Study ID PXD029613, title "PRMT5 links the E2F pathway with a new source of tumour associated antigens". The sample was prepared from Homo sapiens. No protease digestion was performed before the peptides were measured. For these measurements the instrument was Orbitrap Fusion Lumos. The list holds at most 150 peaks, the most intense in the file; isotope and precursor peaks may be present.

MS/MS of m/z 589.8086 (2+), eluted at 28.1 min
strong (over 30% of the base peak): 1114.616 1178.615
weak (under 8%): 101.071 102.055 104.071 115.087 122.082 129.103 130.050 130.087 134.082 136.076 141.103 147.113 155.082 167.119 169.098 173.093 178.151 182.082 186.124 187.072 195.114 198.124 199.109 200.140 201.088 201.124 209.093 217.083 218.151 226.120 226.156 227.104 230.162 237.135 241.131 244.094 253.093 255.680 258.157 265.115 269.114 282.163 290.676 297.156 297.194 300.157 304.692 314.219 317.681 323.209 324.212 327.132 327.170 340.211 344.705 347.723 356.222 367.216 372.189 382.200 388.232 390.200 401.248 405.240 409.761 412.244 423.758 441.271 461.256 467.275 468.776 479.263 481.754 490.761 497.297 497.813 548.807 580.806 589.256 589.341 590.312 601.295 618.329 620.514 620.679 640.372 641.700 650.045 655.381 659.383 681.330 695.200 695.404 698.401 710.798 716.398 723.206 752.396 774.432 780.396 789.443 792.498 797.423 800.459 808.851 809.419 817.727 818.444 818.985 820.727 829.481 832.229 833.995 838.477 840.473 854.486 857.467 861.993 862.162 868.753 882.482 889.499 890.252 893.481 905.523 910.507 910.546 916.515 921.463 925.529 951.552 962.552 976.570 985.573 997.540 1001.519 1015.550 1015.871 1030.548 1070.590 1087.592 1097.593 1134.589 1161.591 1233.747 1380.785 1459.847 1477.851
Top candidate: TRM[Oxidation]RHVISY, probability 60%
Interpreted peaks:
| m/z | ion |
|---|---|
| 1178.615 | precursor |
| 780.396 | b6-NH3 |
| 893.481 | b7-NH3 |
| 580.806 | precursor-H2O(2+) |
| 910.507 | b7 |
| 997.540 | b8 |
| 269.114 | y2 |
| 857.467 | y7-CH4SO |
| 681.330 | b5-NH3 |
| 618.329 | y5 |
| 774.432 | y6 |
| 241.131 | b2-NH3 |
| 921.463 | y7 |
| 490.761 | b8-NH3(2+) |
| 797.423 | b6 |
| 497.297 | b4-CH4SO |
| 230.162 | a2 |
| 258.157 | b2 |
| 136.076 | imm(Y) |
| 182.082 | y1 |
| 382.200 | y3 |